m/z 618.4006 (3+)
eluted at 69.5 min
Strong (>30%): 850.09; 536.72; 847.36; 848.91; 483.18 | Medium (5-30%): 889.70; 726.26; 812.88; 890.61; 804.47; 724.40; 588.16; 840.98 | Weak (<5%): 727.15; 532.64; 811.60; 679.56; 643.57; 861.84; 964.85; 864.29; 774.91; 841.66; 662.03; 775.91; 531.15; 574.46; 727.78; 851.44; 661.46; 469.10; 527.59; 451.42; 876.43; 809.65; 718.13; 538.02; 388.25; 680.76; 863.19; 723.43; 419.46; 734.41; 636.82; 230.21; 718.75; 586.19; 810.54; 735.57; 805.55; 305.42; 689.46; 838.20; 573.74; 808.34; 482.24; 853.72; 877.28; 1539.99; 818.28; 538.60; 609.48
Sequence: (tmtpro)-NLK(tmtpro)PIK(tmtpro)PM [99%]
PTMs: a TMTpro tag on the N-terminus, a TMTpro tag on K3 and a TMTpro tag on K6
Molecular formula: C67[13C]21H152N14[15N]6O19S
Theoretical neutral mass: 1852.1790 Da
Intensity explained: 34%
Cleavages seen: 5 of 7
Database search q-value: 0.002
Protein: Phosphoglycerate mutase 1 (Pgam1, Q9DBJ1)
Location: 223-230
Protein's organism: Mus musculus
Cleavage: one end was not made by the enzyme
Fragment matches:
483.18 → b3++
532.64 → b2
536.72 → b6+++
588.16 → b5++
679.56 → y3
680.76 → y3 13C
718.13 → y7++
804.47 → b6++
889.70 → y5
890.61 → y5 13C
964.85 → b3

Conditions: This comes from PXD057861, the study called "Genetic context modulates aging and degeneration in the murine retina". Material from Mus musculus was analysed. The digestion used trypsin. Which instrument and fragmentation? Orbitrap Eclipse and CID. MS2 resolution: low (0.5 m/z tolerance).